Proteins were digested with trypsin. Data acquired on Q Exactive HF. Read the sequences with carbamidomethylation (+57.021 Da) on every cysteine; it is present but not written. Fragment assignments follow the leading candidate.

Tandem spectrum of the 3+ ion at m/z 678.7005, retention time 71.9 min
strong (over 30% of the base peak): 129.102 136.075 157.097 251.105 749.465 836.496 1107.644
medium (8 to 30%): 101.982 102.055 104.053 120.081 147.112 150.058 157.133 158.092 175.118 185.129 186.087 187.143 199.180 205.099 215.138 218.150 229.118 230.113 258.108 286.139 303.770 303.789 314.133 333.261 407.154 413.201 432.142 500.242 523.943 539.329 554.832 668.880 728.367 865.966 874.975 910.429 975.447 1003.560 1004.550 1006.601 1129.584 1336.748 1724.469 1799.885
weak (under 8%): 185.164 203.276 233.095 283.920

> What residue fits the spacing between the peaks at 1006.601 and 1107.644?
The gap comes to 101.043. The residue that fits is threonine (T), residue mass 101.048.

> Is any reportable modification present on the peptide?
Negative.

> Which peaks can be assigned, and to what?
147.112 (y1+); 218.150 (y2+); 539.329 (y5+); 749.465 (y7+); 836.496 (y8+); 1006.601 (y10+); 1107.644 (y11+); 1336.748 (y13+); 668.880 (y13++); 874.975 (y17++); 157.097 (b2+); 286.139 (b3+); 865.966 (y17-H2O++); 129.102 (a2+); 157.133 (int(LA-CO)); 185.129 (int(LA)); 229.118 (int(VE)); 230.113 (int(TQ)); 314.133 (int(PDT)); 413.201 (int(PDTV)); 102.055 (E immonium)

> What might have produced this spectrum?
GVEPDTVTQTGISPLHLAAK (secure)